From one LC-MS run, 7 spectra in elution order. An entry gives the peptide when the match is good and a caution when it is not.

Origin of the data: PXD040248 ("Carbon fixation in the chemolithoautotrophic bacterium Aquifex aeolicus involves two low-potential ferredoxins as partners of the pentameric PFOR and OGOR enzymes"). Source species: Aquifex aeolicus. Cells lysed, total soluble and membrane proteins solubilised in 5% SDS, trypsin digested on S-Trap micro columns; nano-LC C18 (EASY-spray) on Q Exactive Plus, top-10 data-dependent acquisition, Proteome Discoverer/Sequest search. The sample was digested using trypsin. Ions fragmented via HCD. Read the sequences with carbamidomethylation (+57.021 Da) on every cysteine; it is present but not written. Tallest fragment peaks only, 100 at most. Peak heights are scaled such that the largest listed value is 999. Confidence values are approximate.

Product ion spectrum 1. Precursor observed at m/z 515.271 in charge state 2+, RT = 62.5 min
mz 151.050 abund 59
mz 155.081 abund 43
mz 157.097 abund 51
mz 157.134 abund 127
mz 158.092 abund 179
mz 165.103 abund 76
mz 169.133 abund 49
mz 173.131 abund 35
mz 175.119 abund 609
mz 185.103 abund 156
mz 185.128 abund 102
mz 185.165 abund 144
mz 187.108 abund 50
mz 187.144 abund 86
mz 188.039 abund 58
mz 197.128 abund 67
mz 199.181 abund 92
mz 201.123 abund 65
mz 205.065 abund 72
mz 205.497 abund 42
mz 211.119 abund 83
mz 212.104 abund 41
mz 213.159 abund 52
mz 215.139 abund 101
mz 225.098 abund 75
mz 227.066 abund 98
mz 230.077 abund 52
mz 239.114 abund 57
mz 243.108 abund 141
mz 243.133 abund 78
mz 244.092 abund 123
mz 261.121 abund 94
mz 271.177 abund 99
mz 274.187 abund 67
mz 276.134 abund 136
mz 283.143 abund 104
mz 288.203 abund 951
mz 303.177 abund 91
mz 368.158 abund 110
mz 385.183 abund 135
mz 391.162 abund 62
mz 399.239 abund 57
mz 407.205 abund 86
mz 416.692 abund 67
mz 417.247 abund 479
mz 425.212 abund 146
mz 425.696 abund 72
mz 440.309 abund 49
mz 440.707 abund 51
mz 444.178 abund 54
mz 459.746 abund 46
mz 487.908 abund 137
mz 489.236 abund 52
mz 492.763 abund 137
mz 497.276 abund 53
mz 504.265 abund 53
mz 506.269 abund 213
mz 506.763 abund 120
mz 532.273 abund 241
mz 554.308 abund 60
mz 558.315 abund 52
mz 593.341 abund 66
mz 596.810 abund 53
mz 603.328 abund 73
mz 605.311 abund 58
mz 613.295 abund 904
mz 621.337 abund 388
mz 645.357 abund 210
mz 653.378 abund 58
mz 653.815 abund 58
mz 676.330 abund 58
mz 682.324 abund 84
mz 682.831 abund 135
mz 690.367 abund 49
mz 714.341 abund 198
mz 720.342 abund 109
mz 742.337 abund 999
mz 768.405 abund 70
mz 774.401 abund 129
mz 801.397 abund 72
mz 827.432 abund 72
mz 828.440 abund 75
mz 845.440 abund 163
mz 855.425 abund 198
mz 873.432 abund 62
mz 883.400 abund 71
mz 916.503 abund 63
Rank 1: [Formyl]-RAEIDELR
Probability correct: 90%
Not ruled out: -
Peak annotations:
175.12: y1
288.20: y2
417.25: y3
532.27: y4
645.36: y5
774.40: y6
845.44: y7
185.10: b1
385.18: b3
613.30: b5
742.34: b6
855.43: b7
158.09: y1-NH3
271.18: y2-NH3
399.24: y3-H2O
827.43: y7-H2O
239.11: b2-NH3
368.16: b3-NH3
714.34: a6
506.27: prec-H2O²⁺
215.14: int(EI-CO)
243.13: int(EI)
828.44: y7-H2O 13C

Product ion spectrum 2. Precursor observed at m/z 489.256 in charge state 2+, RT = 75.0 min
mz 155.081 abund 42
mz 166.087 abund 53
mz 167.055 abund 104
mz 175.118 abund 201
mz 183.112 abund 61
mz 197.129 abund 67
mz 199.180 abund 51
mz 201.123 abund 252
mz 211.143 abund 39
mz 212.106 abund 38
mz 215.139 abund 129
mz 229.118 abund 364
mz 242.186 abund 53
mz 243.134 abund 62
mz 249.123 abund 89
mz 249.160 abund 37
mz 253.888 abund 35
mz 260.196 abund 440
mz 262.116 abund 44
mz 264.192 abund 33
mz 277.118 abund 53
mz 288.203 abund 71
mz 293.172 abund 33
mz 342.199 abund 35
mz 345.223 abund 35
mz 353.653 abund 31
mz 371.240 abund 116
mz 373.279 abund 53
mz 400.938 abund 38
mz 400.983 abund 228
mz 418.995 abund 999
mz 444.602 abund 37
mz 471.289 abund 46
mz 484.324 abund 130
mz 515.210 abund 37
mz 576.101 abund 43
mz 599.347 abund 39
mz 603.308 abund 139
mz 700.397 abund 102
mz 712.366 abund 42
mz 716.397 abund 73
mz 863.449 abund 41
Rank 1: GGFIEEGLR
Probability correct: 85%
Not ruled out: -
Peak annotations:
175.12: y1
288.20: y2
345.22: y3
603.31: y5
716.40: y6
863.45: y7
262.12: b3

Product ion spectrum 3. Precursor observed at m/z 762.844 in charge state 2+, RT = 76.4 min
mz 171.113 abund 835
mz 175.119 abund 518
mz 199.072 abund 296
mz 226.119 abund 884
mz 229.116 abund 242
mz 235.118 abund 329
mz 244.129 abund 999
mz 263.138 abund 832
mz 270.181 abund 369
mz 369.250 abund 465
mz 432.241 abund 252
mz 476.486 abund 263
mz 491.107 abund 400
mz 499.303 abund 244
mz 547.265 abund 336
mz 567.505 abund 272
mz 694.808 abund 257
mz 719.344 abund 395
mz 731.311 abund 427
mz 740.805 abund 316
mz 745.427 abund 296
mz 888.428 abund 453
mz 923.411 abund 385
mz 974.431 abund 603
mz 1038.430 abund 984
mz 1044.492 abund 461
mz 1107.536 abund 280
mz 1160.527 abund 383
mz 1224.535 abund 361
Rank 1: AVESVDGM[Oxidation]TADWAR as its M+1 isotope
Probability correct: 99%
Not ruled out: -
Peak annotations:
175.12: y1
432.24: y3
547.27: y4
719.34: y6
923.41: y8
1038.43: y9
1224.54: y11
171.11: b2
974.43: y9-CH4SO

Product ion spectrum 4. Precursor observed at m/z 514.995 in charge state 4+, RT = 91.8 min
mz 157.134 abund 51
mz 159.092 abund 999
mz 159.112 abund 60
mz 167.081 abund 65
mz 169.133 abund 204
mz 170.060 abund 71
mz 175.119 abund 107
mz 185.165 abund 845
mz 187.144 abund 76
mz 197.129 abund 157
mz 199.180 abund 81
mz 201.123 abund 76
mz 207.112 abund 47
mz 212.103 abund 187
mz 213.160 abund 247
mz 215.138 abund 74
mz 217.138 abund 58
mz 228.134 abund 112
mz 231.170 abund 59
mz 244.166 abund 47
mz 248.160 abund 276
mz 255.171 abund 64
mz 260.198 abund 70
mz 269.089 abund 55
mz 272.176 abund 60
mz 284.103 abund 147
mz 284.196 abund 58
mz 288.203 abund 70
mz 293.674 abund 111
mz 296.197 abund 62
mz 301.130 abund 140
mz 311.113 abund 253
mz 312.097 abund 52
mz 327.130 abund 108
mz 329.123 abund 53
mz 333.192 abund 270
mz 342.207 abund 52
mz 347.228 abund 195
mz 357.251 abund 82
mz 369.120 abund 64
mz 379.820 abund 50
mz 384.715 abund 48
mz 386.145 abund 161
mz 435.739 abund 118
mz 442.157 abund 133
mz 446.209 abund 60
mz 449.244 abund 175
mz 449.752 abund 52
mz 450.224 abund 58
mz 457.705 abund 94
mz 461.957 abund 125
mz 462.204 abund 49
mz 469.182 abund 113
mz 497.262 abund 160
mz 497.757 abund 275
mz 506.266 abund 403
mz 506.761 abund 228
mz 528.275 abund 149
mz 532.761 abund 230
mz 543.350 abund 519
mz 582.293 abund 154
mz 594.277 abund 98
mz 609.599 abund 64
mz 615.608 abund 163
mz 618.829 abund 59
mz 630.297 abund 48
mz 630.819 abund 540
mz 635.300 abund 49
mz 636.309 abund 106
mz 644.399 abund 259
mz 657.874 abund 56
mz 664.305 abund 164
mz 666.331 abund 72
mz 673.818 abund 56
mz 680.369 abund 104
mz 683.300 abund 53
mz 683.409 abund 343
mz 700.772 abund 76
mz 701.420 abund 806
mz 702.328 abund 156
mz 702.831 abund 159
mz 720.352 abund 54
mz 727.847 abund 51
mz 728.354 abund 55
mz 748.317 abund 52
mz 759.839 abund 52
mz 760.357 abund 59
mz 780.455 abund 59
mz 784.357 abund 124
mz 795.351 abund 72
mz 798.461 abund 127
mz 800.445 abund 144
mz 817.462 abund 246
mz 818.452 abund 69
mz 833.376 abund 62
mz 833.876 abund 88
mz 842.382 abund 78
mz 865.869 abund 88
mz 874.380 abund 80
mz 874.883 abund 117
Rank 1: VLPNDN[Deamidated]GSGM[Oxidation]HTHFSIWK
Probability correct: 75%
Not ruled out: -
Peak annotations:
333.19: y2
680.37: y5
528.28: y8²⁺
630.30: y10²⁺
673.82: y11²⁺
702.33: y12²⁺
759.84: y13²⁺
874.38: y15²⁺
615.61: y16³⁺
461.96: y16⁴⁺
213.16: b2
727.85: y13-CH4SO²⁺
842.38: y15-CH4SO²⁺
865.87: y15-NH3²⁺
636.31: b6-H2O
185.17: a2
327.13: int(PND)
442.16: int(PNDN[Deamidated])
159.09: W immonium
462.20: y16⁴⁺ 13C
702.83: y12²⁺ 13C
728.35: y13-CH4SO²⁺ 13C
874.88: y15²⁺ 13C

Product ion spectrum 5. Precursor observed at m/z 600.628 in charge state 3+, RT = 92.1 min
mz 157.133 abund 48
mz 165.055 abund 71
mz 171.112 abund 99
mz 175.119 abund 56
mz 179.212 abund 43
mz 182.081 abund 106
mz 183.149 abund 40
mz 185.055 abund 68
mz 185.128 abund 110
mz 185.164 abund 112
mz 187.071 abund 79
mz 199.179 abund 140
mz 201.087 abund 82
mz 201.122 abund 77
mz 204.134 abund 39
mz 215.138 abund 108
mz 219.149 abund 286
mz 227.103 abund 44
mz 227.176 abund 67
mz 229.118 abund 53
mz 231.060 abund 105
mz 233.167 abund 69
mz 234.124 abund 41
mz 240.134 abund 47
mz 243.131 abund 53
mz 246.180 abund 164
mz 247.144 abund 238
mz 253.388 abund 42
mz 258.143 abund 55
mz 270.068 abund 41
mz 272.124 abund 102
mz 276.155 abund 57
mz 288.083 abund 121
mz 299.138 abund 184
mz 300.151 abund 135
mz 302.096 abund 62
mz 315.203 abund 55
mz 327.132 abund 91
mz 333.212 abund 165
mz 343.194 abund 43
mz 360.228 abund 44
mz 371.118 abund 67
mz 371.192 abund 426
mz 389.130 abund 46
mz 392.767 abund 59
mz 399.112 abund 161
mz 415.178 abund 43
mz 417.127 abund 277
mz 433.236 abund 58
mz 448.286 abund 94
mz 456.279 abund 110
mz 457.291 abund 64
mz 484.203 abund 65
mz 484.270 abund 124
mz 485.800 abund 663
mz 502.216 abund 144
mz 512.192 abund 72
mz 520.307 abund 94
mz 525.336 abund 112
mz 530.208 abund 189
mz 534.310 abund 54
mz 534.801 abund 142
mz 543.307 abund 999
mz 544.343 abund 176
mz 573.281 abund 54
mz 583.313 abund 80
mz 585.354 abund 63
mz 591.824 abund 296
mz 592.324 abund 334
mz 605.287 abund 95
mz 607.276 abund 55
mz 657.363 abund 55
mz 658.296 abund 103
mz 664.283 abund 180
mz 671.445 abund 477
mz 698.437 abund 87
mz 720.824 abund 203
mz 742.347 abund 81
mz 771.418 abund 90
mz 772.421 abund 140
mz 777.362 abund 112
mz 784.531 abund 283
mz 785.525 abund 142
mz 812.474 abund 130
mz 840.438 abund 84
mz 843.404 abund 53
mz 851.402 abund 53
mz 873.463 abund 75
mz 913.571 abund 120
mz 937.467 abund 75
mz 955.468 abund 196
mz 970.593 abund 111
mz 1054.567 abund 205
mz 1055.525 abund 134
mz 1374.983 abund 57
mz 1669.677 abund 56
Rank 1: VFIIDFDAHHGN[Deamidated]GTQK
Probability correct: 70%
Not ruled out: VFIIDFDAHHGNGTQ[Deamidated]K 5%
Localization is not certain.
Peak annotations for the first candidate:
433.24: y4
605.29: y6
742.35: y7
664.28: y12²⁺
720.82: y13²⁺
777.36: y14²⁺
247.14: b2
360.23: b3
258.14: y2-NH3
219.15: a2

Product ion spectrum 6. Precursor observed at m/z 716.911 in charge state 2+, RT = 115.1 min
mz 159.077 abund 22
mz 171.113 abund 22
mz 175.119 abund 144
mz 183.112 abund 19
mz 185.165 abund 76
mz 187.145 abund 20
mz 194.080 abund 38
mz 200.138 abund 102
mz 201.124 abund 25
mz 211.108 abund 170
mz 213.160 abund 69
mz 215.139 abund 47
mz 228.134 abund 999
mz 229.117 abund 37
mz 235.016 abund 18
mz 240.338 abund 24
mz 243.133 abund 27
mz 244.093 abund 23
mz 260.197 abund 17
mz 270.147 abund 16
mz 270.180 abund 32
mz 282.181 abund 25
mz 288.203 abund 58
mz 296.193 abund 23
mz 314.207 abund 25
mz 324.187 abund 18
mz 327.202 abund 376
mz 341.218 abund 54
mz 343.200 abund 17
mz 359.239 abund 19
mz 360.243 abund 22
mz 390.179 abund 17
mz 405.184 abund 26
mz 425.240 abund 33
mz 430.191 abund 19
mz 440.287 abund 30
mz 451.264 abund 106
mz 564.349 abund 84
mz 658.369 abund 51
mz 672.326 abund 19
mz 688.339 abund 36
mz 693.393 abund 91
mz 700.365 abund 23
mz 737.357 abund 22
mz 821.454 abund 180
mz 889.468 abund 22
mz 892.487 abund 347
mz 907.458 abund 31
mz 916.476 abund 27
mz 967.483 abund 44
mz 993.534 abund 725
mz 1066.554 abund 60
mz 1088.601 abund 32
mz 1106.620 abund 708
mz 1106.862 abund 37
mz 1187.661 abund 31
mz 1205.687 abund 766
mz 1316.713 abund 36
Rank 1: VQVLTAQELYIR
Probability correct: 99%
Not ruled out: -
Peak annotations:
175.12: y1
288.20: y2
451.26: y3
564.35: y4
693.39: y5
821.45: y6
892.49: y7
993.53: y8
1106.62: y9
1205.69: y10
228.13: b2
327.20: b3
440.29: b4
1088.60: y9-H2O
1316.71: y11-NH3
658.37: y11-H2O²⁺
211.11: b2-NH3
200.14: a2
185.17: int(VL-CO)
187.15: int(LT-CO)
213.16: int(VL)
215.14: int(LT)
243.13: int(EL)
314.21: int(VLT)
341.22: int(QVL)
430.19: int(TAQE)

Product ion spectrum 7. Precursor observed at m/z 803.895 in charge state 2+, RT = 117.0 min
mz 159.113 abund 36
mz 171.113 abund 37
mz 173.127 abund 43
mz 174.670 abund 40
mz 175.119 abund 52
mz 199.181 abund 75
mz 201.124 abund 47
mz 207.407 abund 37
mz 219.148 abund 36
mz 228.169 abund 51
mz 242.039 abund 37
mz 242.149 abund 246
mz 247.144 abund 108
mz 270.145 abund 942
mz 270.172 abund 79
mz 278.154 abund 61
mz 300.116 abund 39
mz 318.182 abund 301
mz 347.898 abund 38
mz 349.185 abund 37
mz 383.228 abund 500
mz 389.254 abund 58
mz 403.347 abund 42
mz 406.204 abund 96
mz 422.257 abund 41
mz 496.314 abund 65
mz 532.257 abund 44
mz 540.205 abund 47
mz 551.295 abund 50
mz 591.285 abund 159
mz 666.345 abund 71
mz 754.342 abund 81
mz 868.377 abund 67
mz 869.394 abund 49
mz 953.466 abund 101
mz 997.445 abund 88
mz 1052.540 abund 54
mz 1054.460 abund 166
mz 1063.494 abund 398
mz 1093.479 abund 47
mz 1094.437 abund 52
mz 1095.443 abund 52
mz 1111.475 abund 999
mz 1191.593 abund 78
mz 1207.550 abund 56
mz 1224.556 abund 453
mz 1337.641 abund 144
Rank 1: [Formyl]-AGIIIGGENYGQGSSR
Probability correct: 85%
Not ruled out: -
Peak annotations:
175.12: y1
349.19: y3
406.20: y4
591.29: y6
754.34: y7
997.45: y9
1054.46: y10
1111.48: y11
1224.56: y12
1337.64: y13
270.15: b3
383.23: b4
496.31: b5
1093.48: y11-H2O
1094.44: y11-NH3
242.15: a3
171.11: int(GI)
1095.44: y11-NH3 13C